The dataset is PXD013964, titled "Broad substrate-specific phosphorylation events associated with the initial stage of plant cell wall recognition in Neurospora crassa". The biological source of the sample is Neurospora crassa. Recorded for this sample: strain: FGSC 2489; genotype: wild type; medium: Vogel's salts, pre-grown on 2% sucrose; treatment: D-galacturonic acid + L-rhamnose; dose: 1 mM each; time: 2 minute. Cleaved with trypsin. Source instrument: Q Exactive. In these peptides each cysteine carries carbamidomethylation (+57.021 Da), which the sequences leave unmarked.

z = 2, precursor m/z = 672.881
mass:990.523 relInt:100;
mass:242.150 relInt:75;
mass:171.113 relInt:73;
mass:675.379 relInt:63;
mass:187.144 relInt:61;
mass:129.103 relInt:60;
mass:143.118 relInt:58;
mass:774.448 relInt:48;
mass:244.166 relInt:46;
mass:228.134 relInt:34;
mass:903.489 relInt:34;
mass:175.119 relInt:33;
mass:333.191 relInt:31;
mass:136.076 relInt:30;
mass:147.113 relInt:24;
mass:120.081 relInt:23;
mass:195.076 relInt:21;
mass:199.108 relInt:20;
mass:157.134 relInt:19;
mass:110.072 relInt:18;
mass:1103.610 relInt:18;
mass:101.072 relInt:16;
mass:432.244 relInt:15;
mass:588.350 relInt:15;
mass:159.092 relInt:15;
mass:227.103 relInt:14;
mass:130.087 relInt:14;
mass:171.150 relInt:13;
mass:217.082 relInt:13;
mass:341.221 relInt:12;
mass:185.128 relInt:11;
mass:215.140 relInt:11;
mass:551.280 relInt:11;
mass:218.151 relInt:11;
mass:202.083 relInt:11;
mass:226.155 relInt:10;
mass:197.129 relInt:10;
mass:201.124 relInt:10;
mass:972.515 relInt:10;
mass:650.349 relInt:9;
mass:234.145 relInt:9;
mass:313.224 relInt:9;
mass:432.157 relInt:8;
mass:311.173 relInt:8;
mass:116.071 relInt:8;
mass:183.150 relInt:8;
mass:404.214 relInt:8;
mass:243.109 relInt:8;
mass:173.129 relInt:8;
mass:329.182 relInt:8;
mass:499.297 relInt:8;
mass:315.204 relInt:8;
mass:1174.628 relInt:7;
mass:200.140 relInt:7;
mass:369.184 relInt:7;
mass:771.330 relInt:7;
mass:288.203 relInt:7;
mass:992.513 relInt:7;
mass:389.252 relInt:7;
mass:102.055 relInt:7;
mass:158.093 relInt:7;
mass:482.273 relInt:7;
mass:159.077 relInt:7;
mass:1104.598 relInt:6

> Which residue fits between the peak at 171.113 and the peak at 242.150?
The residue mass of alanine (A) is 71.037, which matches the gap of 71.037.

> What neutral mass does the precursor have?
1343.747 Da, obtained as 2 × (m/z − 1.00728).

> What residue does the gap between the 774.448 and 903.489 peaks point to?
The gap amounts to 129.041; the matching residue is glutamate (E) at residue mass 129.043.

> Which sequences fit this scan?
GIALSEVSAQTIR (prob. 99%)

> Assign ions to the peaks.
imm. Q at 101.072, imm. E at 102.055, a2 at 143.118, internal-IA-CO at 157.134, y1-NH3 at 158.093, internal-SA at 159.077, b2 at 171.113, internal-LS-CO at 173.129, y1 at 175.119, internal-IA at 185.128, internal-TI-CO at 187.144, internal-TI-H2O at 197.129, internal-LS at 201.124, internal-TI at 215.140, internal-SE at 217.082, b3 at 242.150, y2 at 288.203, y3 at 389.252, y4-H2O at 499.297, y5 at 588.350, y6 at 675.379, y7 at 774.448, y8 at 903.489, y9-H2O at 972.515, y9 at 990.523, y10 at 1103.610